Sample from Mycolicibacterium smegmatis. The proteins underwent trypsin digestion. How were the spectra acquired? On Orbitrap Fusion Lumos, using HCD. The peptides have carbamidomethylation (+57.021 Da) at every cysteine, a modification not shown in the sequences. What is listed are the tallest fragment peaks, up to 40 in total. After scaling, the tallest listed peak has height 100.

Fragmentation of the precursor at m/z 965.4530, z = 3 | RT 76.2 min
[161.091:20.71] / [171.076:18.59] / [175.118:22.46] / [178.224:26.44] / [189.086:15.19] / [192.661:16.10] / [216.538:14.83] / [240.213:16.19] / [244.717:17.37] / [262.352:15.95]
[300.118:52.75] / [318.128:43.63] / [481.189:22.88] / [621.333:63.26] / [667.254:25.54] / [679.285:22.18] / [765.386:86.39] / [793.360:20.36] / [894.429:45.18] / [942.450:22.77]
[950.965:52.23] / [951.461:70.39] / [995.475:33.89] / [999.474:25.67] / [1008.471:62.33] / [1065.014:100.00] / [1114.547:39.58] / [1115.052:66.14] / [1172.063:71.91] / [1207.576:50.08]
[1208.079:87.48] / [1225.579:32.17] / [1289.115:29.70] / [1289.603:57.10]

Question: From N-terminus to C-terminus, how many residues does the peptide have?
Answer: Its length is 26 residues.

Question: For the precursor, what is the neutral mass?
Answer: 2893.337 Da = 3 × (m/z − 1.00728).

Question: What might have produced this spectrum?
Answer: TSEYADVLDMFRELAGTTEGSPSYVR
Posterior probability: 0.99

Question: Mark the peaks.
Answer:
1065.014 → y19 2+
1208.079 → y22 2+ iso1
765.386 → y7
1172.063 → y21 2+
951.461 → y17 2+ iso1
1115.052 → y20 2+ iso1
621.333 → y5
1008.471 → y18 2+
300.118 → b3-H2O
950.965 → y17 2+
1207.576 → y22 2+
894.429 → y8
318.128 → b3
1114.547 → y20 2+
995.475 → y9
1289.115 → y23 2+
999.474 → y18-H2O 2+
667.254 → b6
481.189 → b4
942.450 → y17-NH3 2+
175.118 → y1
161.091 → a2
171.076 → b2-H2O
189.086 → b2

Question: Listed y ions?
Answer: y1, y5, y7, y8, y9, y17, y18, y19, y20, y21, y22 and y23.

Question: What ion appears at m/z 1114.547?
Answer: Identity of m/z 1114.547: y20 2+ - the last 20 residues (VLDMFRELAGTTEGSPSYVR), charge 2+.